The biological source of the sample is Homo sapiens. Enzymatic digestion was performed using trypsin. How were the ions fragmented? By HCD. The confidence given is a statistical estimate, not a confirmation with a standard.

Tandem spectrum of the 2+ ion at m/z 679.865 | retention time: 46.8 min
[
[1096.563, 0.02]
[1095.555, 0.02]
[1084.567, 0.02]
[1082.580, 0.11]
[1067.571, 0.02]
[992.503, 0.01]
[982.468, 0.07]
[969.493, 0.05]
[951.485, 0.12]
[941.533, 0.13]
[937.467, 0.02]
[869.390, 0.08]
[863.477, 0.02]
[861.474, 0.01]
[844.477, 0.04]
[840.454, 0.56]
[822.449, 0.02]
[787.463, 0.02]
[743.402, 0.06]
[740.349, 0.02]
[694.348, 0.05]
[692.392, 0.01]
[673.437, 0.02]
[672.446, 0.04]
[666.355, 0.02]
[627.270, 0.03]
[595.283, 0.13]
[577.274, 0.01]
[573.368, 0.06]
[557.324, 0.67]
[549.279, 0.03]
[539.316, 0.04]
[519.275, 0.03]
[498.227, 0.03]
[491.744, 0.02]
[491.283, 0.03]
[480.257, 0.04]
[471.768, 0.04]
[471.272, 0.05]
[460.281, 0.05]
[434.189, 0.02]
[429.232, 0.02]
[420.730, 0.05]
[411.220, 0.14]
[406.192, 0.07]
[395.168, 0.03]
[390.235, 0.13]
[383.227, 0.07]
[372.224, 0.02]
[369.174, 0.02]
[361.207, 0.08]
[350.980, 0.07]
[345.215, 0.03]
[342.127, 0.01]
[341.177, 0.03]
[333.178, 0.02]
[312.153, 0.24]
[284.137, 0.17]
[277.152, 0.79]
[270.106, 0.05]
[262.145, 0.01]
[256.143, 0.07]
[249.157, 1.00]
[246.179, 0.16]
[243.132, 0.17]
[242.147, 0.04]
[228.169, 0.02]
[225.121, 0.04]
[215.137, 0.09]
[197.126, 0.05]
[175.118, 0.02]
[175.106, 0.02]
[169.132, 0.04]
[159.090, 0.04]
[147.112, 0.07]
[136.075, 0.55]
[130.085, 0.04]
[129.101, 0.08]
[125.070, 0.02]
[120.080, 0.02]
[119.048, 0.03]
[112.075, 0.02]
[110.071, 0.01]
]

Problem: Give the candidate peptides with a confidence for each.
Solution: LYLQ(+0.98)PWPVDVK
Assignment confidence: almost certain

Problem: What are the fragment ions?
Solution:
y1-H2O: 129.101
y1-NH3: 130.085
immonium Y: 136.075
y1: 147.112
immonium W: 159.090
int(PV-CO): 169.132
int(PV): 197.126
int(LQ(+0.98)-CO): 215.137
y2-H2O: 228.169
int(LQ(+0.98)): 243.132
y2: 246.179
a2: 249.157
int(PW-CO): 256.143
b2: 277.152
int(PW): 284.137
int(PVD): 312.153
y3: 361.207
b3-H2O: 372.224
b3: 390.235
int(YLQ(+0.98)): 406.192
int(PVDV): 411.220
y7^2: 420.730
int(PWPV): 480.257
a4: 491.283
int(WPVD): 498.227
b4: 519.275
y5-H2O: 539.316
y5: 557.324
int(PWPVD): 595.283
int(PWPVDV): 694.348
y6: 743.402
y7-H2O: 822.449
y7: 840.454
y8-H2O: 951.485
y8: 969.493
y9: 1082.580